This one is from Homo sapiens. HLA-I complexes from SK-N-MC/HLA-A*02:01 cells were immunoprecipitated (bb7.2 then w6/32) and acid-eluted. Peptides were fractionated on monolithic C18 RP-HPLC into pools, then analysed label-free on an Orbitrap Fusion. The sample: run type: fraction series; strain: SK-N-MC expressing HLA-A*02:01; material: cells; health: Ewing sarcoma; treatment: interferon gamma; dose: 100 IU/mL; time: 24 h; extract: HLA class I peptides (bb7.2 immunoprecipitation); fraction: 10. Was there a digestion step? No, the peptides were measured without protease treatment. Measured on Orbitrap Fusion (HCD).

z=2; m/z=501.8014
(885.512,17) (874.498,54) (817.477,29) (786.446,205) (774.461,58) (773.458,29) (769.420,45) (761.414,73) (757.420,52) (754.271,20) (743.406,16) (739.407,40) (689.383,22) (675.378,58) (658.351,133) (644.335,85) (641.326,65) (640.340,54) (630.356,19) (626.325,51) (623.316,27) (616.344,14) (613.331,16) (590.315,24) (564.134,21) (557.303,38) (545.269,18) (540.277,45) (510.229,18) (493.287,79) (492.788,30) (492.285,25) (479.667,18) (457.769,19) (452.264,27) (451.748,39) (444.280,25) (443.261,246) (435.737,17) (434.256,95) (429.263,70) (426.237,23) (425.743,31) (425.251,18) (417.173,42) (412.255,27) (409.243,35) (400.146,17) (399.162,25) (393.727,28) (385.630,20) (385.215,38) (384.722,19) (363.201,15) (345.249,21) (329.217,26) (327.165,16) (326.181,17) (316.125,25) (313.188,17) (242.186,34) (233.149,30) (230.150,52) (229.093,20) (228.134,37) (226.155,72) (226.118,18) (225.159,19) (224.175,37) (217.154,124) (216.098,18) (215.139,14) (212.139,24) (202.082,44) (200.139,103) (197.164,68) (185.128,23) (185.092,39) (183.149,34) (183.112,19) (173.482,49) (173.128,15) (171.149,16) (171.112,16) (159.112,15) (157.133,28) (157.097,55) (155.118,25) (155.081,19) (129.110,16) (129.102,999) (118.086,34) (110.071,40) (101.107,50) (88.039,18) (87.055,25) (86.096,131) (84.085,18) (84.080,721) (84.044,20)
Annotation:
- y1 +V, 118.09
- y2 +V, 217.15
- y3 +K, 345.25
- y7, 761.41
- y8 +L, 874.50
- b2 +KL, 242.19
- b3 +S, 329.22
- b4 +N, 443.26
- b5 +N, 557.30
- b6 +T, 658.35
- b7 +K, 786.45
- b7(2+), 393.73
- b8 +V, 885.51
- y4-NH3(2+), 215.14
- y7-H2O, 743.41
- b2-H2O, 224.18
- b2-NH3, 225.16
- b4-H2O, 425.25
- b4-NH3, 426.24
- b5-NH3, 540.28
- b6-H2O, 640.34
- b6-NH3, 641.33
- b7-NH3, 769.42
- b7-H2O(2+), 384.72
- b7-NH3(2+), 385.22
- b8-H2O(2+), 434.26
- a1, 101.11
- a6, 630.36
- parent-NH3(2+), 493.29
- internal SNN, 316.13
- internal SNNT, 417.17
- imm K-NH3, 84.08
- imm L/I, 86.10
- imm N, 87.06
First choice: KLSNNTKVV
Match probability: 99%
Modifications: none
Molecular formula: C43H79N13O14
Calculated mass: 1001.5869 Da
Precursor mass error: +1.3 ppm
From protein: Alpha-protein kinase 1 (ALPK1, Q96QP1)
Residues: 1140-1148
Taxon: Homo sapiens
Observed mass: 1001.588 Da